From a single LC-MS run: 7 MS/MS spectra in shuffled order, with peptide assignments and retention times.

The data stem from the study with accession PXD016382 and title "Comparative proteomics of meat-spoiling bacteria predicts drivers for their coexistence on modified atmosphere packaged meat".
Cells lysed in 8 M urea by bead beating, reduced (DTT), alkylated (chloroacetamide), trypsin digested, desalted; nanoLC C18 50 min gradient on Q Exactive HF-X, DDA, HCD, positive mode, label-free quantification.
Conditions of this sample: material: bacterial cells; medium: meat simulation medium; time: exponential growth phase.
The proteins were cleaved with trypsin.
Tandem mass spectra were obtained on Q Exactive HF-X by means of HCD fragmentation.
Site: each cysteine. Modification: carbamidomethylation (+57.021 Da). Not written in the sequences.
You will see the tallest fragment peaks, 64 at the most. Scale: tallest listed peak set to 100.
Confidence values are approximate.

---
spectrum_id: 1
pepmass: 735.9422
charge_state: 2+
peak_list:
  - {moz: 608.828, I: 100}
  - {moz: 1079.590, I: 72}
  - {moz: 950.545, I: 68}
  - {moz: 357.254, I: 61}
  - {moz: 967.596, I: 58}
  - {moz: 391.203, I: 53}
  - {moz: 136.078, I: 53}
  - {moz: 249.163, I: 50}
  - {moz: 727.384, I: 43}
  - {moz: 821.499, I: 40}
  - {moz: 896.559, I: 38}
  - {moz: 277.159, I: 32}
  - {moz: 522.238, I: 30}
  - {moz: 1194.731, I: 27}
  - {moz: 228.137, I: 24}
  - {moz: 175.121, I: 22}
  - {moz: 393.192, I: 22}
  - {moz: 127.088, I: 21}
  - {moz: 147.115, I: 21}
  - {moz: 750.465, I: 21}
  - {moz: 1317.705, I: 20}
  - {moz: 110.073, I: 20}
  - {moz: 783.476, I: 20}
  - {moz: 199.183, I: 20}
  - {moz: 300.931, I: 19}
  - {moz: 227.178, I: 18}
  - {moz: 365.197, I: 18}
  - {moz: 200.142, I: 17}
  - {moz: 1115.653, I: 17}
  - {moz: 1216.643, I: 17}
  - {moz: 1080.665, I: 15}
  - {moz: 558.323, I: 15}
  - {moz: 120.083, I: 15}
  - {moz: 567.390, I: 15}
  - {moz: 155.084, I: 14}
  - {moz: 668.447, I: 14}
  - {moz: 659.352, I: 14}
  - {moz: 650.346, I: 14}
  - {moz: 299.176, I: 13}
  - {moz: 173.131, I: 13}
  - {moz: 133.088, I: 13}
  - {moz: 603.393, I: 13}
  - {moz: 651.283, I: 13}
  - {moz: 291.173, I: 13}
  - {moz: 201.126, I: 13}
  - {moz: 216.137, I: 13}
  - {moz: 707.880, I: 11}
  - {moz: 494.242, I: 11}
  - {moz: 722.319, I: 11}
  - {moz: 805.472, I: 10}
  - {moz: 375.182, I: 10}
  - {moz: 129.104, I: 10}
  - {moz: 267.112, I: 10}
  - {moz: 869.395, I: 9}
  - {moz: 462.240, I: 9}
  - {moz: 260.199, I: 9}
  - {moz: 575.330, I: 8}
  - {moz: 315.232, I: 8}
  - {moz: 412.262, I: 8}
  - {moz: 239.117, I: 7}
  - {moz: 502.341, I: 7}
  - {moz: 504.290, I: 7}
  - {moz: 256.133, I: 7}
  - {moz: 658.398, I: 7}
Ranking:
* YLNLAIDTPIPLK, very strong
Fragment ions: 129.104 is y(1)-H2O, 136.078 is imm. Y, 147.115 is y(1), 249.163 is a(2), 260.199 is y(2), 277.159 is b(2), 299.176 is int NLA, 357.254 is y(3), 391.203 is b(3), 412.262 is int LNLA, 504.290 is b(4), 567.390 is y(5), 575.330 is b(5), 668.447 is y(6), 783.476 is y(7), 896.559 is y(8), 967.596 is y(9), 1080.665 is y(10), 1194.731 is y(11)
Elution time: 59.2 minutes

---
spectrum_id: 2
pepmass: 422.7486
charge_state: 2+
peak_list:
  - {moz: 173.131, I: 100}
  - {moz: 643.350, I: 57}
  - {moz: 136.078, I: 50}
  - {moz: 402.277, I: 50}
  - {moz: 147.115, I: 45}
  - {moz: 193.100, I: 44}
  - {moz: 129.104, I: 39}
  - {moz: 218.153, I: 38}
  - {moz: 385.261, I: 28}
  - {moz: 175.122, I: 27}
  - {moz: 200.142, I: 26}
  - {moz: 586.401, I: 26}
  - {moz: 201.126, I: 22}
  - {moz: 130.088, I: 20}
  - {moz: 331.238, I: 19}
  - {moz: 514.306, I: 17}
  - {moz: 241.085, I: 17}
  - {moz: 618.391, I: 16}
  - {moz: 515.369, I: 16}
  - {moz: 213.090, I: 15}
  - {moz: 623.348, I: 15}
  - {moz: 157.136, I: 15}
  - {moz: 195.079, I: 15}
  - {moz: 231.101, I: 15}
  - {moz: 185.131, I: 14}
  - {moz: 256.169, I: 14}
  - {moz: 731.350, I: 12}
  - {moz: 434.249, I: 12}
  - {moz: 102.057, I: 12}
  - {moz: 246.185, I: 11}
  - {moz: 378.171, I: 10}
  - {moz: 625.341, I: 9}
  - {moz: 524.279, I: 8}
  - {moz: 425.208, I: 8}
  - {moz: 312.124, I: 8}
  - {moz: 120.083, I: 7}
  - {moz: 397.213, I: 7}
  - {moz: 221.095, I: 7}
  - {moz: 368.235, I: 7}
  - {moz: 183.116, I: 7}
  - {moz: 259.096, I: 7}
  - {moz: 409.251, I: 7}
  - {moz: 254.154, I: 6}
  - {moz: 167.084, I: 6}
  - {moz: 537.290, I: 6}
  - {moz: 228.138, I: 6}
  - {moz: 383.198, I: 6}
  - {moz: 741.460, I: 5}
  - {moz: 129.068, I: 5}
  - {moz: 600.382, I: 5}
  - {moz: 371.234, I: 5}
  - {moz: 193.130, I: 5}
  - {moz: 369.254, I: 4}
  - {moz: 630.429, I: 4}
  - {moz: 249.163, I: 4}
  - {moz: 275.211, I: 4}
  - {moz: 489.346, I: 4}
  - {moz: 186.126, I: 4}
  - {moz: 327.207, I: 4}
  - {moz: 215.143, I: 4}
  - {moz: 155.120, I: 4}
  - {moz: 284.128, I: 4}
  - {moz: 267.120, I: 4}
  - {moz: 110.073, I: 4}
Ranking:
* EEALALAK, very strong
Fragment ions: 102.057 is a(1), 129.104 is y(1)-H2O, 130.088 is y(1)-NH3, 147.115 is y(1), 193.130 is y(4)-NH3^2+, 200.142 is y(2)-H2O, 201.126 is y(2)-NH3, 218.153 is y(2), 231.101 is a(2), 241.085 is b(2)-H2O, 256.169 is int ALA, 259.096 is b(2), 312.124 is b(3)-H2O, 331.238 is y(3), 369.254 is int ALAL, 402.277 is y(4), 425.208 is b(4)-H2O, 586.401 is y(6)
Elution time: 35.8 minutes

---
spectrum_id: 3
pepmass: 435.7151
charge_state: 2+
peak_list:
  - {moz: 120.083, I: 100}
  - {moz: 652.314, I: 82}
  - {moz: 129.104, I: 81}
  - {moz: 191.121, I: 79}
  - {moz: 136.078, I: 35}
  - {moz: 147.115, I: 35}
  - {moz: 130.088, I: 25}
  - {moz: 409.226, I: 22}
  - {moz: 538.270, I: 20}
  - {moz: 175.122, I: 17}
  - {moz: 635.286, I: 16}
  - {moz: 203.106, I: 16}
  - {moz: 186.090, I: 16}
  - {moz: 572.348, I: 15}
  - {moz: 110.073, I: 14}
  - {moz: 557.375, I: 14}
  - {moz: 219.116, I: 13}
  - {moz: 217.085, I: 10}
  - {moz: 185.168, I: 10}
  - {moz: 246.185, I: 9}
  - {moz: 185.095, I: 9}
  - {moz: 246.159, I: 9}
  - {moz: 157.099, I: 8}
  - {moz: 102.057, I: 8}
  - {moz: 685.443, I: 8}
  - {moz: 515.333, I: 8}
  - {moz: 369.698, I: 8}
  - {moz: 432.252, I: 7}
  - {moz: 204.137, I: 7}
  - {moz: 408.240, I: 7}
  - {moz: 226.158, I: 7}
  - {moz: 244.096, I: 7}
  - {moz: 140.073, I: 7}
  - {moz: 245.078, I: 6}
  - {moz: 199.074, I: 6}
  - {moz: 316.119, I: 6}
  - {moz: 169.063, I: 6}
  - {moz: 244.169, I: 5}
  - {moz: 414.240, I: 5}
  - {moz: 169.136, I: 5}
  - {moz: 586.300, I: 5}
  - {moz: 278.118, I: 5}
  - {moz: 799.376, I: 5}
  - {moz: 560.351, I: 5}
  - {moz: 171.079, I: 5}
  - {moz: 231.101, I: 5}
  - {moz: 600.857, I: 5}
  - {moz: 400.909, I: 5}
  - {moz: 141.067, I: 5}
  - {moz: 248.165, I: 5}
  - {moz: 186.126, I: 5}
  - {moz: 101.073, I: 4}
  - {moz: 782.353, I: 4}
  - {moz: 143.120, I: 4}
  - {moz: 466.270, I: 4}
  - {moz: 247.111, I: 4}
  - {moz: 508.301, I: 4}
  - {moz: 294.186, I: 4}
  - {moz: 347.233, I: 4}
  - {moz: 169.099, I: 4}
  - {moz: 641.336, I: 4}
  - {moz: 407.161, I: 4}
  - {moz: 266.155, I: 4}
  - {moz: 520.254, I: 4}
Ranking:
* AFNEYAR, very strong
Fragment ions: 102.057 is imm. E, 120.083 is imm. F, 136.078 is imm. Y, 175.122 is y(1), 191.121 is a(2), 219.116 is b(2), 244.096 is int NE, 246.159 is y(2), 407.161 is int NEY, 409.226 is y(3), 520.254 is y(4)-H2O, 538.270 is y(4), 635.286 is y(5)-NH3, 652.314 is y(5), 782.353 is y(6)-NH3
Elution time: 30.4 minutes

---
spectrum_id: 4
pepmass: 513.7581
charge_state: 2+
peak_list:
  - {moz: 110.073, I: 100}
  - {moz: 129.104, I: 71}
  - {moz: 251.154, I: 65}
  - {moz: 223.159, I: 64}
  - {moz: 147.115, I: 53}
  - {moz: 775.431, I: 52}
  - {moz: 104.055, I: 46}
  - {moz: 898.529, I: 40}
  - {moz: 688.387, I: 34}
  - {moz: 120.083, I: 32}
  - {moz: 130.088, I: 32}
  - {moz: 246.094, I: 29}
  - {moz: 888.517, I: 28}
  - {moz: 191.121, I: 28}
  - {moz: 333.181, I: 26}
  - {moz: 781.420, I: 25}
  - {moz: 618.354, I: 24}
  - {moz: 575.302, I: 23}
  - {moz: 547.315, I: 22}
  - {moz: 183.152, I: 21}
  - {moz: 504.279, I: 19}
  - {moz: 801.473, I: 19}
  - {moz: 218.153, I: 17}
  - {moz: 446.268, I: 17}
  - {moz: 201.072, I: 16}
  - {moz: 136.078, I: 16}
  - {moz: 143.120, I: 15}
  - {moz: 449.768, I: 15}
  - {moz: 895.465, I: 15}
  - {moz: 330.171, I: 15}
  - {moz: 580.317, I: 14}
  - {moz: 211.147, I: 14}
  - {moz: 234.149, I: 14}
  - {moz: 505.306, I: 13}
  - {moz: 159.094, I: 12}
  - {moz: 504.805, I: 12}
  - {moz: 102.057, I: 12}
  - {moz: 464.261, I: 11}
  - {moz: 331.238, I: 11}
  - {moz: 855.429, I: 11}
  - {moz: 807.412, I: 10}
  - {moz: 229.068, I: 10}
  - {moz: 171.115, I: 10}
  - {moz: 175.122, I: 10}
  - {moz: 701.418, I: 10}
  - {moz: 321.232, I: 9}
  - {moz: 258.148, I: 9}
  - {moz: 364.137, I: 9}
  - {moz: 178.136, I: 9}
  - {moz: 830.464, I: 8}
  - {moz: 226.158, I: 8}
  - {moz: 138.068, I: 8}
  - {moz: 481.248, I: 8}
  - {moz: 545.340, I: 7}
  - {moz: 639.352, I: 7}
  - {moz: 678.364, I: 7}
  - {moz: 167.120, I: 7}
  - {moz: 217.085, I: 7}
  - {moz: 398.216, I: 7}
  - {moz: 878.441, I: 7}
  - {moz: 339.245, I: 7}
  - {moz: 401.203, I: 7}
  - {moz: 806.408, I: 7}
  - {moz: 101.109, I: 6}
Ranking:
* MNYASEIAK, very strong
Fragment ions: 101.109 is imm. K, 102.057 is imm. E, 104.055 is imm. M, 129.104 is y(1)-H2O, 130.088 is y(1)-NH3, 136.078 is imm. Y, 147.115 is y(1), 218.153 is y(2), 229.068 is b(2)-NH3, 246.094 is b(2), 330.171 is int SEI, 331.238 is y(3), 547.315 is y(5), 618.354 is y(6), 781.420 is y(7), 878.441 is y(8)-NH3, 895.465 is y(8)
Apparently also in the isolation window: HLTEVLGEK, 2+, precursor 513.29. Ions: 251.154 is b(2), 333.181 is y(3), 446.268 is y(4), 481.248 is b(4), 545.340 is y(5), 580.317 is b(5), 775.431 is y(7), 888.517 is y(8)
Elution time: 35.7 minutes

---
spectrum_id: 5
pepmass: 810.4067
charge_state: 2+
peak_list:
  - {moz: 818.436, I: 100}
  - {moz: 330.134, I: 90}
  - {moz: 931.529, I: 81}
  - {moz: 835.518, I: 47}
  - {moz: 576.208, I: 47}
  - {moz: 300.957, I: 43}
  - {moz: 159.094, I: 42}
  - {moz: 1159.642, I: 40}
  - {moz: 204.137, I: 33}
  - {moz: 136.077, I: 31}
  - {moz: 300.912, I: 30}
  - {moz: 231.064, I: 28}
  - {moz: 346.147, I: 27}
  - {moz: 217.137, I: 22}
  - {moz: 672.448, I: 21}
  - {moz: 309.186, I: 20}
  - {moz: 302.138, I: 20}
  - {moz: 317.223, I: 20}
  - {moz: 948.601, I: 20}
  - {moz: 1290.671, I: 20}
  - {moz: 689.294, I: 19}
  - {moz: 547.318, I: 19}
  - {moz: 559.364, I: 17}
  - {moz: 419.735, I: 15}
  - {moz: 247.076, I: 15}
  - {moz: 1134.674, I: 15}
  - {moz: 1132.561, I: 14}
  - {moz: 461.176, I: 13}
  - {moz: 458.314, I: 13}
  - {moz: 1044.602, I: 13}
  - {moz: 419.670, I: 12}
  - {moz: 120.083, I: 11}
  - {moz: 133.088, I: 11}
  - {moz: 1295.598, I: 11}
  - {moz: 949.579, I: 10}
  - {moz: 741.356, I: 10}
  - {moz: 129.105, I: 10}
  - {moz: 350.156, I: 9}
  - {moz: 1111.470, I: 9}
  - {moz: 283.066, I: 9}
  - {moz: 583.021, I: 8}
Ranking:
* DDVMDIIGDVTELGK, very strong
Fragment ions: 129.105 is y(1)-H2O, 204.137 is y(2), 231.064 is b(2), 247.076 is int MD, 302.138 is a(3), 317.223 is y(3), 330.134 is b(3), 346.147 is int DVM, 461.176 is b(4), 547.318 is y(5), 576.208 is b(5), 689.294 is b(6), 818.436 is y(8), 931.529 is y(9), 1044.602 is y(10), 1159.642 is y(11), 1290.671 is y(12)
Elution time: 67.9 minutes

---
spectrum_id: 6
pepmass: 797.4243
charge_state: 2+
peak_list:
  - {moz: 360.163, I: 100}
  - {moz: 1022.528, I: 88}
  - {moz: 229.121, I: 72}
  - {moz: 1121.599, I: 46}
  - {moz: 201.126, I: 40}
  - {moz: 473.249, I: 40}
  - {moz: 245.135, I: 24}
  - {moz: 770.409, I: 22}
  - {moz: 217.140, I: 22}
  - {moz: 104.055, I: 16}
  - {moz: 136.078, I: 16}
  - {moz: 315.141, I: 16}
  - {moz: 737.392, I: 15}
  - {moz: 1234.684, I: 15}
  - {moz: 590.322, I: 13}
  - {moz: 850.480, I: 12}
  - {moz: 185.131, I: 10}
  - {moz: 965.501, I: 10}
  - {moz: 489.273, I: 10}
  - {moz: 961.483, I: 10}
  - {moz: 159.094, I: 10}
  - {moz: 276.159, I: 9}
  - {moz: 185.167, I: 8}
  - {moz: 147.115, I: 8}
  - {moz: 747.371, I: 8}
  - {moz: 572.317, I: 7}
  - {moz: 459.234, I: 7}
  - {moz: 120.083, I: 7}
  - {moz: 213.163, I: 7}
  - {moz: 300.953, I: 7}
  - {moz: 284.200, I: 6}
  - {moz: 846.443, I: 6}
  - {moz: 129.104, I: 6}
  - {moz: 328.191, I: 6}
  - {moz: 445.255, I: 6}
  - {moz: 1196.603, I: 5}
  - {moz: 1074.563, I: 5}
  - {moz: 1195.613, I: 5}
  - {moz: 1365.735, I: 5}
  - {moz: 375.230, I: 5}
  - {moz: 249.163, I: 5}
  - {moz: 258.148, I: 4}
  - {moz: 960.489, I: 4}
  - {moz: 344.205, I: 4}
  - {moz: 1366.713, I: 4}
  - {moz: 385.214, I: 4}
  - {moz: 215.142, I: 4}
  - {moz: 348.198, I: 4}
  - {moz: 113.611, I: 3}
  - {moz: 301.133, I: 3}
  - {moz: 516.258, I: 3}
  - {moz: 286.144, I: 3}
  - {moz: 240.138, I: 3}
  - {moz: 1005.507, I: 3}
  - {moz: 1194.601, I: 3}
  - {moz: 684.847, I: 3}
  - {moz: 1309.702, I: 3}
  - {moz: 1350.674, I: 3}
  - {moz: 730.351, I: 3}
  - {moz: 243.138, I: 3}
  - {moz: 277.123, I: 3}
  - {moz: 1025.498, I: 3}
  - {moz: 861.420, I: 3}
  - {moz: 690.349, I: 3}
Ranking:
* DIMLVGDIFTNVEK, very strong
Fragment ions: 104.055 is imm. M, 120.083 is imm. F, 129.104 is y(1)-H2O, 147.115 is y(1), 185.167 is int LV-CO, 201.126 is a(2), 213.163 is int LV, 217.140 is int IM-CO, 229.121 is b(2), 245.135 is int IM, 258.148 is y(2)-H2O, 276.159 is y(2), 286.144 is int GDI, 344.205 is int MLV, 360.163 is b(3), 375.230 is y(3), 385.214 is int LVGD, 445.255 is a(4), 473.249 is b(4), 489.273 is y(4), 572.317 is b(5), 590.322 is y(5), 737.392 is y(6), 850.480 is y(7), 965.501 is y(8), 1005.507 is y(9)-NH3, 1022.528 is y(9), 1121.599 is y(10), 1234.684 is y(11), 1365.735 is y(12)
Elution time: 63.6 minutes

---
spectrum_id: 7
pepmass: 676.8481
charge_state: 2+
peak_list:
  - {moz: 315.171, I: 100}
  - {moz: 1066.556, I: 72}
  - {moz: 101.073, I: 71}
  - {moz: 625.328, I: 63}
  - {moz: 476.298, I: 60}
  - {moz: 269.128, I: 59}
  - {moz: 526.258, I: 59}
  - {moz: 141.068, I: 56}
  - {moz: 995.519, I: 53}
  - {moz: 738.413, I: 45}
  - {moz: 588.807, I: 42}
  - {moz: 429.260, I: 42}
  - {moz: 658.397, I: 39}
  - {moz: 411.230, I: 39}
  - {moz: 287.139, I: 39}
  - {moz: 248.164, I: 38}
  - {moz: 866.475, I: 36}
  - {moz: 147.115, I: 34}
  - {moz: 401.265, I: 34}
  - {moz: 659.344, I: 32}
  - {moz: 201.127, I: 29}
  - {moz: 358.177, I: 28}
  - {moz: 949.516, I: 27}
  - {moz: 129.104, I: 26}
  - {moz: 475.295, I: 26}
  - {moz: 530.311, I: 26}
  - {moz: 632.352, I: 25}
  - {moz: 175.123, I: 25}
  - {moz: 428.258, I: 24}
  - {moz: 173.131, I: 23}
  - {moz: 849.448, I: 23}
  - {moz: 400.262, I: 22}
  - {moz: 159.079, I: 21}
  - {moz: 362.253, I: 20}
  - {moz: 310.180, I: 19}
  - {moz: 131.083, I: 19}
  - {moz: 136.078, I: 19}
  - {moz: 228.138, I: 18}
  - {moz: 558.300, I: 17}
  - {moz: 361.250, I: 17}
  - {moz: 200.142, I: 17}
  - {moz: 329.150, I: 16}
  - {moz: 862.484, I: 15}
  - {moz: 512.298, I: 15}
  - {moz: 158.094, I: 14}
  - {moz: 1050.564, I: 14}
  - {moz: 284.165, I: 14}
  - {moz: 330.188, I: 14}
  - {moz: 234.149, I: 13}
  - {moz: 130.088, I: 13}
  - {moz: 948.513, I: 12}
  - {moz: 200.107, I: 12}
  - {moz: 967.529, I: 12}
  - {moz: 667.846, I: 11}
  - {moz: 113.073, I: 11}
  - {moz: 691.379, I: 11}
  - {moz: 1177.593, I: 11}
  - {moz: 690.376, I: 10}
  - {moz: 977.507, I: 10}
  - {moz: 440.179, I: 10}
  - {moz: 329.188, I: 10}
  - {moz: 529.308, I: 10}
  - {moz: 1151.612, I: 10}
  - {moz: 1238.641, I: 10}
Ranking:
* GTQAEQIVDTYK, very strong
Fragment ions: 101.073 is imm. Q, 129.104 is y(1)-H2O, 130.088 is y(1)-NH3, 131.083 is a(2), 136.078 is imm. Y, 141.068 is b(2)-H2O, 147.115 is y(1), 159.079 is b(2), 200.107 is int QA, 269.128 is b(3)-H2O, 287.139 is b(3), 310.180 is y(2), 329.150 is int QAE, 358.177 is b(4), 411.230 is y(3), 526.258 is y(4), 588.807 is y(10)-H2O^2+, 625.328 is y(5), 667.846 is prec-H2O^2+, 738.413 is y(6), 849.448 is y(7)-NH3, 866.475 is y(7), 977.507 is y(8)-H2O, 995.519 is y(8), 1066.556 is y(9), 1177.593 is y(10)-NH3
Elution time: 39.1 minutes